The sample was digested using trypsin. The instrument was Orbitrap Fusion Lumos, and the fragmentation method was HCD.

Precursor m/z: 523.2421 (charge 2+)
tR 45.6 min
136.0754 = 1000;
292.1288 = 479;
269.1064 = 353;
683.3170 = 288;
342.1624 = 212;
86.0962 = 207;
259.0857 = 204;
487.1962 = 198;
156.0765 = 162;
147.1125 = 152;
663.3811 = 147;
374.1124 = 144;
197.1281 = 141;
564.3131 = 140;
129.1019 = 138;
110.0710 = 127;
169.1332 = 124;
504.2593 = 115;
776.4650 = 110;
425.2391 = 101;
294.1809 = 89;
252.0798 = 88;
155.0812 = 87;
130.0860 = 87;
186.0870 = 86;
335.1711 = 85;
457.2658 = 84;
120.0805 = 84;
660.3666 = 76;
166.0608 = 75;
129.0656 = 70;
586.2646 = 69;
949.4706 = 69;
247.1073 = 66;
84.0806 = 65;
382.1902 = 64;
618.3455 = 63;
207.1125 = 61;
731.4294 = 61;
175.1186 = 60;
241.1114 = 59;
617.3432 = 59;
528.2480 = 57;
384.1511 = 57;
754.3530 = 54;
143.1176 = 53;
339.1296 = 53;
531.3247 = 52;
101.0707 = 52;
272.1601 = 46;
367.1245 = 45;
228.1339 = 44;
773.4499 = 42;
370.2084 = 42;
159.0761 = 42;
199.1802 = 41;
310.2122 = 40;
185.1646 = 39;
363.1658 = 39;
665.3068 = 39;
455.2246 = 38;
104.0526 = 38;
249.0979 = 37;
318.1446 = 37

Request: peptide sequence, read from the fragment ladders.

Precursor: m/z 523.2421; charge: 2+; neutral mass: 1044.470 Da.

y series (read from the C-terminus; start 19.018, water plus a proton):
y1 156.0765: +137.0587 = H
y2 259.0857: +103.0092 = C
y3 374.1124: +115.0267 = D
y4 487.1962: +113.0838 = L/I
y5 586.2646: +99.0684 = V
y6 683.3170: +97.0524 = P
y7 754.3530: +71.0360 = A
From the final y ion to the full peptide (MH+): 291.12 = a gap that fits Q + Y (order open)

b series, reading in from the N-terminus, initial value a proton (1.007):
b 129.0656: +128.0583 = a gap that fits Q, or A + G (order open)
b 292.1288: +163.0632 = Y
b 363.1658: +71.0370 = A

Partial sequence: [128.0583]YAPVLDCH. I and L are not distinguished.

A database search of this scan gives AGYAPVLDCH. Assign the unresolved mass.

AG accounts for the 128.0583 gap (calc. 128.059).
Its calculated mass is 1044.470 Da, and the precursor gives 1044.470.

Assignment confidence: almost certain, 99%
Labelled peaks: 86.0962 = imm. L/I | 101.0707 = a2 | 110.0710 = imm. H | 129.0656 = b2 | 136.0754 = imm. Y | 156.0765 = y1 | 169.1332 = int(PV-CO) | 197.1281 = int(PV) | 259.0857 = y2 | 292.1288 = b3 | 310.2122 = int(PVL) | 335.1711 = a4 | 342.1624 = y6(2+) | 363.1658 = b4 | 374.1124 = y3 | 425.2391 = int(PVLD) | 487.1962 = y4 | 528.2480 = int(PVLDC) | 586.2646 = y5 | 665.3068 = y6-H2O | 683.3170 = y6 | 754.3530 = y7